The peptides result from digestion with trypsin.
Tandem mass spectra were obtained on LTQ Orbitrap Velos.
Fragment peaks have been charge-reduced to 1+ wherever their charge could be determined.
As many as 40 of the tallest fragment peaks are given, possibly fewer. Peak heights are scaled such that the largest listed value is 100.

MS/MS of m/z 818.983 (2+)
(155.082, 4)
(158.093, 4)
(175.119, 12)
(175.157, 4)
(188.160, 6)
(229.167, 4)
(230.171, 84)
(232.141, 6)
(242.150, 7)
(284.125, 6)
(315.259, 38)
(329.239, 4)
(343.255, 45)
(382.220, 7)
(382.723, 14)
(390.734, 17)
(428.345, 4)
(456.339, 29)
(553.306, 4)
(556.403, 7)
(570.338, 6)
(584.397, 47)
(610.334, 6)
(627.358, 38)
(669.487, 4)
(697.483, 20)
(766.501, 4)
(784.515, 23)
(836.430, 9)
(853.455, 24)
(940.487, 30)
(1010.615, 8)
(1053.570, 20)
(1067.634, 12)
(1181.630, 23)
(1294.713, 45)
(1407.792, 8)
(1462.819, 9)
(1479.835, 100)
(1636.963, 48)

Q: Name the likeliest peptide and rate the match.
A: (tmt)-ILQISPEGPLQGR - very strong

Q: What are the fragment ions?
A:
| m/z | ion |
|---|---|
| 155.08 | internal GP |
| 158.09 | y1-NH3 |
| 175.12 | y1 |
| 230.17 | cleaved tag |
| 232.14 | y2 |
| 242.15 | internal LQ |
| 284.13 | internal PEG |
| 315.26 | a1 |
| 343.26 | b1 |
| 428.35 | a2 |
| 456.34 | b2 |
| 553.31 | y5-NH3 |
| 556.40 | a3 |
| 570.34 | y5 |
| 584.40 | b3 |
| 610.33 | y6-NH3 |
| 627.36 | y6 |
| 669.49 | a4 |
| 697.48 | b4 |
| 766.50 | b5-H2O |
| 784.52 | b5 |
| 836.43 | y8-NH3 |
| 853.46 | y8 |
| 940.49 | y9 |
| 1010.62 | b7 |
| 1053.57 | y10 |
| 1067.63 | b8 |
| 1181.63 | y11 |
| 1294.71 | y12 |
| 1636.96 | prec |